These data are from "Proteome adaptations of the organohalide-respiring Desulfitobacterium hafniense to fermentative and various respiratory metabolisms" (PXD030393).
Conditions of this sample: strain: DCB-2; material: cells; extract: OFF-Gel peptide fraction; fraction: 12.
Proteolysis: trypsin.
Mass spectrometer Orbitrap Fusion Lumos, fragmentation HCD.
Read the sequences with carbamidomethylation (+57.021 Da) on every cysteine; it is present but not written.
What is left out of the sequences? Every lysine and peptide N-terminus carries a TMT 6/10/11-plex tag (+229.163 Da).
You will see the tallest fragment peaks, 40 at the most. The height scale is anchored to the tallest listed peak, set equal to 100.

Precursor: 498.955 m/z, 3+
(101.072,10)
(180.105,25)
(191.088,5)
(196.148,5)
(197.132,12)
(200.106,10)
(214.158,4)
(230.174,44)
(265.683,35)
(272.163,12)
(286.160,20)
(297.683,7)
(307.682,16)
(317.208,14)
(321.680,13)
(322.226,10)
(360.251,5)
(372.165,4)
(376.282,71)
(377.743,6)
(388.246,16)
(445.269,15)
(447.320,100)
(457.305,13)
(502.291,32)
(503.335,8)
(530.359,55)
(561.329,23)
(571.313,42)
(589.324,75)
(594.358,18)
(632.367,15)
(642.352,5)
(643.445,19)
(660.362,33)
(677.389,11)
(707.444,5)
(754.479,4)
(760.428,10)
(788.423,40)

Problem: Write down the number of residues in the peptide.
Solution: It contains 11 residues.

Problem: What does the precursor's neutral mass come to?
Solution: It comes to 1493.843 Da, via (m/z − 1.00728) × 3.

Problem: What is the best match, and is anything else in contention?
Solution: SAGGSAQLM(ox)AK
Est. probability: 99%

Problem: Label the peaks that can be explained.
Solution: Imm-Q = 101.07, int(AQ) = 200.11, intact tag = 230.17, y3-CH4SO++ = 265.68, y3++ = 297.68, b1+ = 317.21, a2+ = 360.25, y1+ = 376.28, b2+ = 388.25, b3+ = 445.27, y2+ = 447.32, b4+ = 502.29, y3-CH4SO+ = 530.36, a5+ = 561.33, b5-H2O+ = 571.31, b5+ = 589.32, y3+ = 594.36, a6+ = 632.37, b6-H2O+ = 642.35, y4-CH4SO+ = 643.45, b6+ = 660.36, y4+ = 707.44, a7+ = 760.43, b7+ = 788.42

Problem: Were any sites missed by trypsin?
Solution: Missed sites: 0.